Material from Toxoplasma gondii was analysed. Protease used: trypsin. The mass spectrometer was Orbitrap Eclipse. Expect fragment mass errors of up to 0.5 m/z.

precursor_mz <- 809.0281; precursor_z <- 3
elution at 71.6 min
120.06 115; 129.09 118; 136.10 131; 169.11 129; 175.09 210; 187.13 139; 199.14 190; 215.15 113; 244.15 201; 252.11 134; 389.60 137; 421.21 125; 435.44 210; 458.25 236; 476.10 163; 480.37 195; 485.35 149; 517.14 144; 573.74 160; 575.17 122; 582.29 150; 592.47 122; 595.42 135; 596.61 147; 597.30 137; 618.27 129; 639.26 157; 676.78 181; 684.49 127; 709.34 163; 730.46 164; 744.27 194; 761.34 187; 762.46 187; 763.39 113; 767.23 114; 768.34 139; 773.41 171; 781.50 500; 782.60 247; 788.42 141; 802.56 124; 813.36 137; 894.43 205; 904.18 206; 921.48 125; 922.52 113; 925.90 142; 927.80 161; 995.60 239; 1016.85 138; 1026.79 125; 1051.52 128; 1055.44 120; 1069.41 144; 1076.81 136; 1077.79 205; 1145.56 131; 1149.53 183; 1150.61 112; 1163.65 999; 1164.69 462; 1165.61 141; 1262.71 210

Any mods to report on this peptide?
Affirmative: carbamidomethylation on C4, oxidation on M6, carbamidomethylation on C7 and carbamidomethylation on C16.

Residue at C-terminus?
Arginine, R.

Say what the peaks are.
Imm-Y 136.10, y1+ 175.09, y4+ 458.25, b4+ 485.35, y10++ 582.29, b5-NH3+ 597.30, y5+ 618.27, y11++ 639.26, b6+ 761.34, y6+ 781.50, y6+ isotope 782.60, y7+ 894.43, b7+ 921.48, y8+ 995.60, b9+ 1149.53, b9+ isotope 1150.61, y10+ 1163.65, y10+ isotope 1164.69, b10+ 1262.71

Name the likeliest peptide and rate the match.
QPVC(+57.02)EM(+15.99)C(+57.02)EVLPATLYC(+57.02)PADR (confidence 99%)

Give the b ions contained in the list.
b4, b6, b7, b9 and b10.

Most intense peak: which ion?
At m/z 1163.65 the ion is y10+, which denotes the last 10 residues (PATLYCPADR), charge 1+.